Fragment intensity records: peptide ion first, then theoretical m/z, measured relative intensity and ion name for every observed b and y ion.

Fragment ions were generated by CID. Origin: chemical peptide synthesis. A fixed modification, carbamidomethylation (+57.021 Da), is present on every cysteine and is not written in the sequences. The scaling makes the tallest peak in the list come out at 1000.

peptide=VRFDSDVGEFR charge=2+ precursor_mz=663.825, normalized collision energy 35
256.177[30](b2) 304.164[10](y5^2) 322.187[410](y2) 360.669[20](b6^2) 403.245[20](b3) 405.193[10](y7^2) 410.203[30](b7^2) 438.714[30](b8^2) 451.230[10](y3) 462.707[10](y8^2)
503.235[20](b9^2) 508.251[50](y4) 518.272[360](b4) 536.241[20](y9^2) 576.770[20](b10^2) 605.304[120](b5) 607.320[1000](y5) 614.291[60](y10^2) 720.331[850](b6) 722.347[50](y6)
809.379[400](y7) 819.400[70](b7) 876.421[60](b8) 924.406[70](y8) 1005.464[580](b9) 1071.474[180](y9) 1152.532[100](b10)

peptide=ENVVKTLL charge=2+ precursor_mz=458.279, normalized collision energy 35
132.102[120](y1) 244.093[120](b2) 245.186[87](y2) 336.736[87](y6^2) 343.161[163](b3) 346.234[87](y3) 392.732[272](b7^2) 393.758[141](y7^2) 442.230[98](b4) 474.329[1000](y4)
573.397[641](y5) 671.372[22](b6) 672.465[196](y6) 784.456[228](b7)

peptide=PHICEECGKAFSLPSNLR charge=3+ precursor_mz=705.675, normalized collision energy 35
235.119[190](b2) 348.203[40](b3) 489.278[20](y4) 492.189[10](b8^2) 508.234[20](b4) 556.237[100](b9^2) 566.827[20](y10^2) 586.331[680](y5) 591.755[160](b10^2) 595.338[20](y11^2)
637.276[60](b5) 665.289[230](b11^2) 675.353[150](y12^2) 699.415[160](y6) 739.875[40](y13^2) 765.347[380](b13^2) 766.319[150](b6) 786.447[310](y7) 804.396[50](y14^2) 813.874[20](b14^2)
884.411[460](y15^2) 914.411[40](b16^2) 926.349[90](b7) 933.515[260](y8) 940.953[1000](y16^2) 970.953[20](b17^2) 983.371[110](b8) 1004.552[180](y9) 1009.483[50](y17^2) 1111.466[50](b9)
1182.503[30](b10)